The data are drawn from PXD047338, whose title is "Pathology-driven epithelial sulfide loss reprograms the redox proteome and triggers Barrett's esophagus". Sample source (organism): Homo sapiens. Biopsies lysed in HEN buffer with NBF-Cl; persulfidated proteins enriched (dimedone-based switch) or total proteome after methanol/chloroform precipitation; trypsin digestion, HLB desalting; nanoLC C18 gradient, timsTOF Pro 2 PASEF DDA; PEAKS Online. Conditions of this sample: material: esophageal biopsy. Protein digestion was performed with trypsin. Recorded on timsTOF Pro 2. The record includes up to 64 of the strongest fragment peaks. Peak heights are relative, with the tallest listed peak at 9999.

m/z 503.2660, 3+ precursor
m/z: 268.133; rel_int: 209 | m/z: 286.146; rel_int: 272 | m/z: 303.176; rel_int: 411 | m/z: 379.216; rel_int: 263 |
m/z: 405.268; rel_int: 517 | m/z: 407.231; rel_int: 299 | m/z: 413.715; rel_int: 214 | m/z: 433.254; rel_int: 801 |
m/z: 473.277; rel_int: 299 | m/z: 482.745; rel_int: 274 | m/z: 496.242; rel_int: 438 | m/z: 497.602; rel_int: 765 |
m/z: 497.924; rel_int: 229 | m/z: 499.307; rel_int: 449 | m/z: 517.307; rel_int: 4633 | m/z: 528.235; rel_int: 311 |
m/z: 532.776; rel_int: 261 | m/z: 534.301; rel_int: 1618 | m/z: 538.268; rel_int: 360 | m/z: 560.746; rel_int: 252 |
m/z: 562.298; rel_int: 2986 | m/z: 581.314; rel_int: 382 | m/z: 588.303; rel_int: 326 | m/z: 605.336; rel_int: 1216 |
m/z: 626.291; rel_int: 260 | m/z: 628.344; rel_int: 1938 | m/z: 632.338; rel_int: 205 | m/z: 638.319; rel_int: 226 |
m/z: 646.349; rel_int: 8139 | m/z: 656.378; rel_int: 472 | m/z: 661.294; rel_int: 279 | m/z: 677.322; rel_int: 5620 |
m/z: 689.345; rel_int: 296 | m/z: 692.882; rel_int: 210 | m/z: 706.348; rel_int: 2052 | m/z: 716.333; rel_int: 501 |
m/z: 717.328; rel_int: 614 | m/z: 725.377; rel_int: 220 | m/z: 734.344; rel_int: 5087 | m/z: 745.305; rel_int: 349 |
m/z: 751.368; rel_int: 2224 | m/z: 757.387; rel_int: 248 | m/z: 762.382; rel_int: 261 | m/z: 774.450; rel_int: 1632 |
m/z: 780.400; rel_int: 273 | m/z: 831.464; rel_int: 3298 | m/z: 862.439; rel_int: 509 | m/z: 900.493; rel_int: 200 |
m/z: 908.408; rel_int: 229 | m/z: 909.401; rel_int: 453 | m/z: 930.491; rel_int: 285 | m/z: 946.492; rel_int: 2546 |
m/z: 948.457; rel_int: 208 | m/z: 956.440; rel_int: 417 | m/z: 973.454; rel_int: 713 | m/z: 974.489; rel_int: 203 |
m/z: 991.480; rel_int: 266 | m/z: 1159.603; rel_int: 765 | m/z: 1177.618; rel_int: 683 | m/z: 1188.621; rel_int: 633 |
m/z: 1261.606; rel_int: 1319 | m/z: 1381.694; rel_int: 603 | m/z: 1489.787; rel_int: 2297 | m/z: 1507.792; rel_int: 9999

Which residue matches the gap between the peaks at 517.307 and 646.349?
gap=129.042; residue=glutamate (E); residue mass=129.043

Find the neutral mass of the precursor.
1506.776 Da, the result of (m/z minus 1.00728) times 3.

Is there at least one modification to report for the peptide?
Yes, it is modified: deamidation on N5.

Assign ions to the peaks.
y2 +QR 303.176; y4 +TL 517.307; y5 +E 646.349; y6 +K 774.450; y7 +G 831.464; y8 +N(+0.98) 946.492; y9++ +E 538.268; y10 +L 1188.621; b3 +RYL 433.254; b4 +E 562.298; b5 +N(+0.98) 677.322; b6 +G 734.344; b7 +K 862.439; b8 +E 991.480; b8++ 496.242; y2-NH3 286.146; y5-H2O 628.344; y6-NH3++ 379.216; y7-H2O++ 407.231; b6-H2O 716.333; a4 534.301; a6 706.348

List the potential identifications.
RYLEN(+0.98)GKETLQR (0.99)

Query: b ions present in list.
b3, b4, b5, b6, b7 and b8.

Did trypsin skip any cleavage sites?
2 in total, after R1 and K7.